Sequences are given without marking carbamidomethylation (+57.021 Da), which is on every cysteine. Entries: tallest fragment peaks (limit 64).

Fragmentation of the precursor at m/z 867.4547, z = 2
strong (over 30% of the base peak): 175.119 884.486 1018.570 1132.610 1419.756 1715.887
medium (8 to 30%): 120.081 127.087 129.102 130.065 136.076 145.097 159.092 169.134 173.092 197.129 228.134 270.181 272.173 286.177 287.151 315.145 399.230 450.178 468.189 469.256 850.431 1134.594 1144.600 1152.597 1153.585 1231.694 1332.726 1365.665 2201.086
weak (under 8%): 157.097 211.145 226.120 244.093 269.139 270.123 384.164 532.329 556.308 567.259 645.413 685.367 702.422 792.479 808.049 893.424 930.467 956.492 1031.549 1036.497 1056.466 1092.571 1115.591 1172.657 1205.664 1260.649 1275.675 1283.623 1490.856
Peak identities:
| m/z | ion |
|---|---|
| 120.08 | imm F |
| 159.09 | imm W |
| 175.12 | y1 |
| 211.15 | LP internal |
| 272.17 | y2 |
| 287.15 | a2 |
| 315.15 | b2 |
| 384.16 | b3-18 |
| 532.33 | y4 |
| 645.41 | y5 |
| 792.48 | y6 |
| 1018.57 | y8 |
| 1115.59 | y9-17 |
| 1132.61 | y9 |
| 1231.69 | y10 |
| 1332.73 | y11 |
| 1419.76 | y12 |
Sequence: QWSTVNPEFLFLPR (99%)
PTMs: none; Calculated mass: 1732.8937 Da; Error: +0.7 ppm; Backbone bonds with an ion: 10 of 13; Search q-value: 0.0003; Measured neutral mass: 1732.895 Da; Order taken from the database: Q1-W2, P7-E8, F11-L12

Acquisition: Organism of origin: Pseudomonas aeruginosa BWHPSA046. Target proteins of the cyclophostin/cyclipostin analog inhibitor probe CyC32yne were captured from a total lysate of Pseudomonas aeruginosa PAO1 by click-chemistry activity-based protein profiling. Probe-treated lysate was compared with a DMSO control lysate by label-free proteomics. Sample details: strain: PAO1; material: total cell lysate; extract: streptavidin enrichment of desthiobiotin-clicked proteins. Digested with trypsin. Spectra were acquired on Q Exactive Plus. Fragments with a clear isotope pattern were recalculated as singly charged ions.